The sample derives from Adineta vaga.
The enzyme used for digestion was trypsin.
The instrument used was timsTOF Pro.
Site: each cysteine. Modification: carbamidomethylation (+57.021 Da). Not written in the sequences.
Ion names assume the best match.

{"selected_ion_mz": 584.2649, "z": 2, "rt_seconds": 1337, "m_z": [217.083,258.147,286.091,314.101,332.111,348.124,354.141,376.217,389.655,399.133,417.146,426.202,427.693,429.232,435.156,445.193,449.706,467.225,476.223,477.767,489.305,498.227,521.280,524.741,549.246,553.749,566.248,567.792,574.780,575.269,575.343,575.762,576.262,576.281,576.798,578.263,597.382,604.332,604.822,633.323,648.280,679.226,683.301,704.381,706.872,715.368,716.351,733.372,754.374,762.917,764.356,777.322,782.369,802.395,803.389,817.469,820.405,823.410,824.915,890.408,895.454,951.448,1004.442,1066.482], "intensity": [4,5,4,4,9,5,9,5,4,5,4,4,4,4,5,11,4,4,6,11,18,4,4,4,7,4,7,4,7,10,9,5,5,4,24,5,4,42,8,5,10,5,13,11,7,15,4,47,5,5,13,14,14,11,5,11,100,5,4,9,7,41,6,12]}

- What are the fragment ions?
  m/z 376.217: y3 +QTK
m/z 489.305: y4 +L
m/z 604.332: y5 +D
m/z 733.372: y6 +E
m/z 820.405: y7 +S
m/z 951.448: y8 +M
m/z 476.223: y8²⁺
m/z 1066.482: y9 +D
m/z 217.083: b2 +TD
m/z 348.124: b3 +M
m/z 435.156: b4 +S
m/z 679.226: b6 +ED
m/z 715.368: y6-H2O
m/z 716.351: y6-NH3
m/z 802.395: y7-H2O
m/z 803.389: y7-NH3
m/z 467.225: y8-H2O²⁺
m/z 524.741: y9-H2O²⁺
m/z 417.146: b4-H2O
m/z 314.101: int. SED-H2O
m/z 332.111: int. SED
m/z 445.193: int. SEDL

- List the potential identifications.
  1. TDMSEDLQTK (99%)

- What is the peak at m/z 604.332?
  That peak, m/z 604.332, is y5: the last 5 residues (DLQTK), charge 1+.

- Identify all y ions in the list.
  y3, y4, y5, y6, y7, y8 and y9.

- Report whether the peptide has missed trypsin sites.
  No missed cleavages.